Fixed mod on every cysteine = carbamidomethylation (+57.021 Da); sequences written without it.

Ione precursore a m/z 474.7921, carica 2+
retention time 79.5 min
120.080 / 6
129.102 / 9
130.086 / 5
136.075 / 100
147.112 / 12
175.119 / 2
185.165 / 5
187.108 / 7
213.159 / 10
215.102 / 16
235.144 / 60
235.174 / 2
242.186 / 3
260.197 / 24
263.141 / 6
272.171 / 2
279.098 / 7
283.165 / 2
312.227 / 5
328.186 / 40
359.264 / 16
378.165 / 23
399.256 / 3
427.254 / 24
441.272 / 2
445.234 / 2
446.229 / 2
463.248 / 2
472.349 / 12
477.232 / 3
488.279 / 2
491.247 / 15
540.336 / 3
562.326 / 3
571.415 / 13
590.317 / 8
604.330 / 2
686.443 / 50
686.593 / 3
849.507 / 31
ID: VYDVLVLK
Conf.: secure
Mods: none
Molecular formula: C46H77N9O12
Monoisotopic mass: 947.5692 Da
Precursor error: +0.5 ppm
Matched intensity: 94%
Bonds covered: 7 of 7
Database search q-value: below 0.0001
Protein match: Lymphocyte antigen 6 complex locus protein G6f (LY6G6F, Q5SQ64)
Species: Homo sapiens
Matched peaks: {"129.102": "y1-H2O", "130.086": "y1-NH3", "136.075": "immonium Y", "147.112": "y1", "185.165": "internal VL-CO", "187.108": "internal DV-CO", "213.159": "internal VL", "215.102": "internal DV", "235.144": "a2", "242.186": "y2-H2O", "260.197": "y2", "263.141": "b2", "279.098": "internal YD", "312.227": "internal VLV", "328.186": "internal DVL", "359.264": "y3", "378.165": "b3", "427.254": "internal DVLV", "472.349": "y4", "477.232": "b4", "491.247": "internal YDVL", "562.326": "a5", "571.415": "y5", "590.317": "b5", "686.443": "y6", "849.507": "y7"}

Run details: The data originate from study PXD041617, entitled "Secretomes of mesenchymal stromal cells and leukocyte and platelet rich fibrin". Biological source: Homo sapiens. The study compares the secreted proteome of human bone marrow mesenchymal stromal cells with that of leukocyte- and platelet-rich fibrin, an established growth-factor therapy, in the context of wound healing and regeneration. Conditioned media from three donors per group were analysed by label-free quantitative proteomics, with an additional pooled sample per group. Sample details: material: L-PRF conditioned medium; extract: conditioned medium, 3 kDa ultrafiltration. The digesting enzyme was trypsin. Instrument: LTQ Orbitrap Elite (fragmentation by HCD).